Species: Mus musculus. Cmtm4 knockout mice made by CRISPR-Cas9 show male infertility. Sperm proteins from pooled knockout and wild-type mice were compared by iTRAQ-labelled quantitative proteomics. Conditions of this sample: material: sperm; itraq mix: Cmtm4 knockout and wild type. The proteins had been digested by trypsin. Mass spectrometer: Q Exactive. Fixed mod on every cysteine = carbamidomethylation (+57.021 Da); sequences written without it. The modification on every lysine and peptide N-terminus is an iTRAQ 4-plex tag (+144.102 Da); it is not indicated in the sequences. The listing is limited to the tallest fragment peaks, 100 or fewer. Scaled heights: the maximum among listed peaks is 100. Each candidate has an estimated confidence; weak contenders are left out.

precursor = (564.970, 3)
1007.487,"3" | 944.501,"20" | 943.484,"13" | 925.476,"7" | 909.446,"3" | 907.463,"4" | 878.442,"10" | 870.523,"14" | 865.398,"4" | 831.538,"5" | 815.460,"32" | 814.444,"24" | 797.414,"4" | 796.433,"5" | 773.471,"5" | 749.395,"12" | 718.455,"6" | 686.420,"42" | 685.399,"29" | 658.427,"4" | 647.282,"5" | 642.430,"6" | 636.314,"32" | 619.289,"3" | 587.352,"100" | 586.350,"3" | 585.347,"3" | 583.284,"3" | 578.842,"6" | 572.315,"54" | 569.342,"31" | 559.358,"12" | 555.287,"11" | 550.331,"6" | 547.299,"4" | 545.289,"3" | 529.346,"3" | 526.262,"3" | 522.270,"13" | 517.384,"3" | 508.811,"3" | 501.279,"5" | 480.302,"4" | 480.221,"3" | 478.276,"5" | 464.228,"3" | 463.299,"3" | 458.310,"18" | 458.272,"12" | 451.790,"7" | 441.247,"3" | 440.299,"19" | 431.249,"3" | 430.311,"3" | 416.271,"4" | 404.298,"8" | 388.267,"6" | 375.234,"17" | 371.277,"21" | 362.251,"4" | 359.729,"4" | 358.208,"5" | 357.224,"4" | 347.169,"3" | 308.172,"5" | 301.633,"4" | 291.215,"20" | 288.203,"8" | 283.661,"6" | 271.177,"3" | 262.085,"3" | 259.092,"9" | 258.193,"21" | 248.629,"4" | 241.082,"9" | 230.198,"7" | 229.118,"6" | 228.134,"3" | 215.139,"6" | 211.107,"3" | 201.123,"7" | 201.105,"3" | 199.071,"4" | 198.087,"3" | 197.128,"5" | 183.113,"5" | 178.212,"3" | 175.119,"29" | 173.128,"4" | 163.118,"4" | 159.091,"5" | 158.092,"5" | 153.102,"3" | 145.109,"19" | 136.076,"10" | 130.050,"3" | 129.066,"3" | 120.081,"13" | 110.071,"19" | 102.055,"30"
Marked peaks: 175.119 y1, 288.203 y2, 375.234 y3, 522.270 y4, 636.314 y5, 749.395 y6, 878.442 y7, 1007.487 y8, 258.193 b1, 371.277 b2, 458.310 b3, 587.352 b4, 686.420 b5, 815.460 b6, 944.501 b7, 158.092 y1-NH3, 271.177 y2-NH3, 357.224 y3-H2O, 358.208 y3-NH3, 458.272 y4-CH4SO, 572.315 y5-CH4SO, 619.289 y5-NH3, 685.399 y6-CH4SO, 814.444 y7-CH4SO, 943.484 y8-CH4SO, 440.299 b3-H2O, 569.342 b4-H2O, 230.198 a1, 430.311 a3, 559.358 a4, 658.427 a5, 173.128 int(LS-CO), 183.113 int(LS-H2O), 201.123 int(LS), 211.107 int(EV-H2O), 228.134 int(LN), 229.118 int(EV), 241.082 int(EE-H2O), 259.092 int(EE), 262.085 int(NM[+15.9949]), 102.055 Imm-E, 145.109 cleaved tag
Candidate peptides:
  LLSEVEELNM[+15.9949]SLR 99%
Calculated mass: 1691.8886 Da | Intensity explained: 70% | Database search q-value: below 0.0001 | Observed mass: 1691.888 Da | Stretches of unproven order: none